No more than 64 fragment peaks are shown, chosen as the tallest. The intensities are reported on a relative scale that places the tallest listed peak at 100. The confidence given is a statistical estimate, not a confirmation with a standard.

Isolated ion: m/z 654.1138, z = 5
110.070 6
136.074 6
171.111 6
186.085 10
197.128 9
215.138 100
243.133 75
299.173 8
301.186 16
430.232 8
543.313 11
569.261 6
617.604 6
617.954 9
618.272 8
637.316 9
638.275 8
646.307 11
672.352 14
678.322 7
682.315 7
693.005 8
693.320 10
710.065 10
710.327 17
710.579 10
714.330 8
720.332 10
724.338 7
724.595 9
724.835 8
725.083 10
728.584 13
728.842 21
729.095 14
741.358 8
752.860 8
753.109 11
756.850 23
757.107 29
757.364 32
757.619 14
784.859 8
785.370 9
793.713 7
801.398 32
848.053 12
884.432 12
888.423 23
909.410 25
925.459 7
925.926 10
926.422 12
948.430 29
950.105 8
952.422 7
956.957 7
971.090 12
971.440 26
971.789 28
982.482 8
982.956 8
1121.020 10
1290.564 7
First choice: LELGQGQYHSIEHYALHDNIM(ox)EEIEGPK (0.90)
Modified residues: oxidation on M21 | Chemical formula: C143H216N38O48S | Share of listed intensity explained: 40% | Backbone bonds with an ion: 12 of 27 | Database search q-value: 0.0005 | Precursor neutral mass: 3265.533 Da
What each peak is: 301.186 (y3) | 430.232 (y4) | 543.313 (y5) | 672.352 (y6) | 801.398 (y7) | 948.430 (y8) | 1290.564 (y11) | 714.330 (y12^2+) | 1121.020 (y19^2+) | 909.410 (y23^3+) | 243.133 (b2) | 678.322 (b12^2+) | 884.432 (y8-64) | 215.138 (a2) | 299.173 (internal LGQ) | 110.070 (imm. H) | 136.074 (imm. Y)

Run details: Experimental condition: organism: Saccharomyces cerevisiae. Digestion enzyme: trypsin. The fragments were produced by HCD.